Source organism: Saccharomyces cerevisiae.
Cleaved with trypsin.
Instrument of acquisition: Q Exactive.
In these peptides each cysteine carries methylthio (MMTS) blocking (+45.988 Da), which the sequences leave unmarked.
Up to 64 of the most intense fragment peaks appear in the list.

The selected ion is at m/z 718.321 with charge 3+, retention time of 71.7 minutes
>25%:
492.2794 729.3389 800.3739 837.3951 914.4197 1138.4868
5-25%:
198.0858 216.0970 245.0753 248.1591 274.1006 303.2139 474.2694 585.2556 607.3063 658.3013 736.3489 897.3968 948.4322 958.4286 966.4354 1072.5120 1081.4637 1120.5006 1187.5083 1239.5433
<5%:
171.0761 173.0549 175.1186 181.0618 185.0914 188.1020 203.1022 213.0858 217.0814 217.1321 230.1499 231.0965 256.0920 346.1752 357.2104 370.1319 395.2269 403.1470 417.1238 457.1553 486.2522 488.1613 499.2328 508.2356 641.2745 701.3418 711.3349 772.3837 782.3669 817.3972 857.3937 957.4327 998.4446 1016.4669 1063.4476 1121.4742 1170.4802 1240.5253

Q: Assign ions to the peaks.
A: y2 +TK = 248.16; y3 +F = 395.23; y4 +P = 492.28; y5 +D = 607.31; y6 +E = 736.35; y7 +T = 837.40; y8 +E = 966.44; y9 +D = 1081.46; y10 +G = 1138.49; y11 +T = 1239.54; b3 +KLD = 357.21; b4 +E = 486.25; b6 +GD = 658.30; b7 +A = 729.34; b8 +A = 800.37; b9 +N = 914.42; b10(2+) +T = 508.24; b12 +GD = 1187.51; y2-H2O = 230.15; y4-H2O = 474.27; y8-H2O = 948.43; y9-H2O = 1063.45; b6-NH3 = 641.27; b8-H2O = 782.37; b9-NH3 = 897.40; b10-NH3 = 998.44; b10-H2O(2+) = 499.23; b12-NH3 = 1170.48; b12-H2O(2+) = 585.26; a7 = 701.34; a8 = 772.38; internal-GD = 173.05; internal-DP-CO = 185.09; internal-NT-CO = 188.10; internal-NT-H2O = 198.09; internal-ET-CO = 203.10; internal-DP = 213.09; internal-NT = 216.10; internal-DE-CO = 217.08; internal-ET = 231.10; internal-DE = 245.08; internal-TGD-H2O = 256.09; internal-TGD = 274.10; internal-PFT = 346.18; internal-TGDE = 403.15; internal-DEGD = 417.12

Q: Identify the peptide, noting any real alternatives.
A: KLDEGDAANTGDETEDPFTK (confidence 0.99)

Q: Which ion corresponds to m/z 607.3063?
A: The signal at m/z 607.3063 is annotated y5: the last 5 residues (DPFTK), charge 1+.

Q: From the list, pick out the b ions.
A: b3, b4, b6, b7, b8, b9, b10 and b12.

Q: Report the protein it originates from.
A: Ubiquitin-conjugating enzyme E2 6 (UBC6, P33296), residues 169 to 188.